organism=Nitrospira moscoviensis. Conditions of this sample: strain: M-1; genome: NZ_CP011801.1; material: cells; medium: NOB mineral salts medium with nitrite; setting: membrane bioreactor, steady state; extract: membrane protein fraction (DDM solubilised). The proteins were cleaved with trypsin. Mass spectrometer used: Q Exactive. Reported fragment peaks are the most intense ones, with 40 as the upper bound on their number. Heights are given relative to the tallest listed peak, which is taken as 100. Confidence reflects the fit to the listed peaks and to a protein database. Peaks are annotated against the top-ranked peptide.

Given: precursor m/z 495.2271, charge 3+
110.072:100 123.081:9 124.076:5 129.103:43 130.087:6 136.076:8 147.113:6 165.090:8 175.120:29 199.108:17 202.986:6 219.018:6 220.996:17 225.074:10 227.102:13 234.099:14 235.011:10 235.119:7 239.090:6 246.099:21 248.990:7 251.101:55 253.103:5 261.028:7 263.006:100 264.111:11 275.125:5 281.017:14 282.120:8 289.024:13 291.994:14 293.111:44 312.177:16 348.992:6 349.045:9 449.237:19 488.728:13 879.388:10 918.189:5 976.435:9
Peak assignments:
110.072 imm. H
175.120 y1
449.237 y3
312.177 y2
488.728 y9++
264.111 b3-H2O
879.388 y8
976.435 y9
282.120 b3
Matches: {"GSHPEPGGGQMHHR": 0.90}
Modifications: none; Molecular formula: C60H90N24O19S; Monoisotopic mass: 1482.6535 Da; Error: +4.0 ppm; Explained intensity: 30%; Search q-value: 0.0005; Precursor neutral mass: 1482.659 Da; Order not shown by the fragments: G1-H3, P4-E5, G7-M11